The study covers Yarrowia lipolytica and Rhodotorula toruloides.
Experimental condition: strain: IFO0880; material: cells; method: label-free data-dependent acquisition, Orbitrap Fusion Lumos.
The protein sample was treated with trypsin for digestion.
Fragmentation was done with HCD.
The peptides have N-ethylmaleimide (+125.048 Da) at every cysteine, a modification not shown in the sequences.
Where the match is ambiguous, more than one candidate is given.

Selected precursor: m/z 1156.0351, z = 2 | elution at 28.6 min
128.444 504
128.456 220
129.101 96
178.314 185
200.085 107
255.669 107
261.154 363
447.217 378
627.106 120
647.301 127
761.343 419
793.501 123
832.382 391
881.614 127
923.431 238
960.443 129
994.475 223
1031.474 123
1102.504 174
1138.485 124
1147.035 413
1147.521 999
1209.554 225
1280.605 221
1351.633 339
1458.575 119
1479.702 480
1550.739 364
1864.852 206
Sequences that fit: {"RFAEQYQASQAAQAGGAEGENK": 0.90}
Formula: C96H147N31O36 | Error: -3.0 ppm | Matched intensity: 77% | Cleavages seen: 10 of 21 | Order taken from the database: R1-Q7, S9-Q10, A17-E18, G19-E20, N21-K22
Ions assigned: 129.101: y(1)-H2O; 261.154: y(2); 447.217: y(4); 647.301: y(6); 761.343: y(8); 832.382: y(9); 923.431: b(7); 960.443: y(10); 994.475: b(8); 1031.474: y(11); 1102.504: y(12); 1147.035: precursor-H2O²⁺; 1147.521: precursor-NH3²⁺; 1209.554: b(10); 1280.605: b(11); 1351.633: b(12); 1479.702: b(13); 1550.739: b(14); 1864.852: b(18)